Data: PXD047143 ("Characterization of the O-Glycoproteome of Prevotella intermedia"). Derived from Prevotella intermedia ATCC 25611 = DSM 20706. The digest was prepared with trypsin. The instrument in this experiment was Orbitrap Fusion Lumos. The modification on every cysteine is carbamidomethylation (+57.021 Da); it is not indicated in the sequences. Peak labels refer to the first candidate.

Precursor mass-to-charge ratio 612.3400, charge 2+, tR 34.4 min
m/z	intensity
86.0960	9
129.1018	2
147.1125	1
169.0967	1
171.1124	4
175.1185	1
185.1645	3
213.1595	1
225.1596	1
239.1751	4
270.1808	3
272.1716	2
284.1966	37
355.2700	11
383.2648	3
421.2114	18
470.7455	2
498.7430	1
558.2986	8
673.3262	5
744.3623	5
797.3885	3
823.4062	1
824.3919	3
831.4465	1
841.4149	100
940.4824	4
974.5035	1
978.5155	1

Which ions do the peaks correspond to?
86.0960 Imm-L/I; 169.0967 int(PA); 171.1124 b2; 175.1185 y1; 185.1645 int(LV-CO); 213.1595 int(LV); 270.1808 int(GLV); 272.1716 y2; 284.1966 b3; 355.2700 a4; 383.2648 b4; 421.2114 y8++; 470.7455 y9++; 558.2986 y5; 673.3262 y6; 744.3623 y7; 823.4062 y8-H2O; 824.3919 y8-NH3; 841.4149 y8; 940.4824 y9

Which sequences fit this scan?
{"LGLVPADANTPR": "secure"}

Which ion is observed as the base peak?
It is y8 at m/z 841.4149: the last 8 residues (PADANTPR), charge 1+.

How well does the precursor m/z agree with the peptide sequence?
The error is -1.3 ppm, given a calculated m/z of 612.3408.

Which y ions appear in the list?
y1, y2, y5, y6, y7, y8 and y9.

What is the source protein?
Endonuclease III (nth, A0A2M8TLX4), residues 149 to 160.